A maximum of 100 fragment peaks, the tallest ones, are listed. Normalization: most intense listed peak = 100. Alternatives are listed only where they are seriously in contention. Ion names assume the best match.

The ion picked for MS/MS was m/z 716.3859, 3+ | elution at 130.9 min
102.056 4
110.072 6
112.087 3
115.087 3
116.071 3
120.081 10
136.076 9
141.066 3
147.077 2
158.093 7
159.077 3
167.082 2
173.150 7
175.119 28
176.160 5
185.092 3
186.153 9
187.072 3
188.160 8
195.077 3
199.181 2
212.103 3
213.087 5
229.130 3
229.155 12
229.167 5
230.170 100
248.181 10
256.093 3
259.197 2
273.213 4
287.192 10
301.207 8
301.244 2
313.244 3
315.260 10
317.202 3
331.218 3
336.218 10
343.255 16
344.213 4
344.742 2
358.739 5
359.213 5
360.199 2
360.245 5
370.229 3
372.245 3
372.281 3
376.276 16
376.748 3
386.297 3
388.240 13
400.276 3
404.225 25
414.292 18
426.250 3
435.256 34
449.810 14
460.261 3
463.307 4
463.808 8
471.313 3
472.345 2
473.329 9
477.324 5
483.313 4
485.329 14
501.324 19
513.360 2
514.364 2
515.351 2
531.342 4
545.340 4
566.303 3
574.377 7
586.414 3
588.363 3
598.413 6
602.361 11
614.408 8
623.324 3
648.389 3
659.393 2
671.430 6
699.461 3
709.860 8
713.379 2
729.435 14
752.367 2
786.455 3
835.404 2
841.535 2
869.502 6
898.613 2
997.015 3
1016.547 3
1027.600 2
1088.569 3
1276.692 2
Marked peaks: {"immonium E": 102.056, "immonium R-NH3": 112.087, "immonium F": 120.081, "immonium Y": 136.076, "y1-NH3+": 158.093, "y1+": 175.119, "intact tag": 230.170, "a1+": 259.197, "b1+": 287.192, "a2+": 360.245, "b2-H2O+": 370.229, "b2+": 388.240, "y5-H2O++": 426.250, "y5++": 435.256, "a3+": 473.329, "b3-H2O+": 483.313, "b3+": 501.324, "y2-H2O+": 514.364, "y2-NH3+": 515.351, "y7++": 566.303, "a4+": 586.414, "b4+": 614.408, "y10++": 709.860, "b5+": 729.435, "b6+": 786.455, "y5+": 869.502, "b8+": 1016.547}
Putative peptide: [+229.1629]-GTLIDGTEFDSSYK[+229.1629]R - firm
PTMs: a TMT 6/10/11-plex tag on the N-terminus and a TMT 6/10/11-plex tag on K14
Formula: C89[13C]8H153N21[15N]2O31
Theoretical neutral mass: 2146.1312 Da
Taxon: Emiliania huxleyi
Neutral mass: 2146.136 Da
Order taken from the database: T7-E8, F9-D10, S11-K14

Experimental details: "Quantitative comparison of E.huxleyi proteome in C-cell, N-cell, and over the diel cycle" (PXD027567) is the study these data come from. Sample source (organism): Emiliania huxleyi. Proteolysis: trypsin. Precursors were fragmented using HCD; instrument: Q Exactive HF.